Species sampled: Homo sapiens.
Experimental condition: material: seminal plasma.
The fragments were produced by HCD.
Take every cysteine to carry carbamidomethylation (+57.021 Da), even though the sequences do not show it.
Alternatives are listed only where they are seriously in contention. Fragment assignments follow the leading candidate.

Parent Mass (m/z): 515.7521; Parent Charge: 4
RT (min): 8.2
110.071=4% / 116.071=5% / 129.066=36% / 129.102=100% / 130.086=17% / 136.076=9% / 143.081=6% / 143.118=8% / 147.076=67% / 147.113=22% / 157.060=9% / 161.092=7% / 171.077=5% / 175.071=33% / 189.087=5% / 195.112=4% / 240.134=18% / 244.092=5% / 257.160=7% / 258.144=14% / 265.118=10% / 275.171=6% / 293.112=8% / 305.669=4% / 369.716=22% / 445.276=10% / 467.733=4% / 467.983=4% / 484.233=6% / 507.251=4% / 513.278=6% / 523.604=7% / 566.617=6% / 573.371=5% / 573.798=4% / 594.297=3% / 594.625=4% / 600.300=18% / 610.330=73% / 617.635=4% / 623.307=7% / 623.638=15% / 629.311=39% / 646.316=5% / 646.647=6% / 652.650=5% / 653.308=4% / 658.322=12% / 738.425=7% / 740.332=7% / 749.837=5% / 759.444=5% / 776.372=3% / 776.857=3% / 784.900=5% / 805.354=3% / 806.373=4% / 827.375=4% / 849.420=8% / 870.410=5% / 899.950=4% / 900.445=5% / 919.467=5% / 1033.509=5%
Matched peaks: 110.071 imm H, 129.102 y1-H2O, 130.086 y1-NH3, 147.076 a2, 147.113 y1, 157.060 b2-H2O, 161.092 ST-CO internal, 171.077 ST-H2O internal, 175.071 b2, 189.087 ST internal, 244.092 b3-H2O, 257.160 y2-H2O, 258.144 y2-NH3, 275.171 y2, 445.276 y4, 523.604 y13+++, 566.617 y14+++, 573.371 y5, 573.798 y10++, 600.300 y15+++, 629.311 y16+++, 658.322 y17+++, 784.900 y13++, 849.420 y14++, 899.950 y15++, 900.445 y15++ 13C, 919.467 y8, 1033.509 y9
Proposed peptides:
#1 SSSTEERHLNCGEKGIQK (prob. 0.99)
Elemental formula: C82H138N28O32S
Precursor error: +2.0 ppm
Intensity explained: 57%
Bonds covered: 12 of 17
Source protein: Semenogelin-2 (SEMG2, Q02383)
Species: Homo sapiens
Precursor neutral mass: 2058.979 Da
Residues the ladder does not order: E6-H8, C11-E13, G15-I16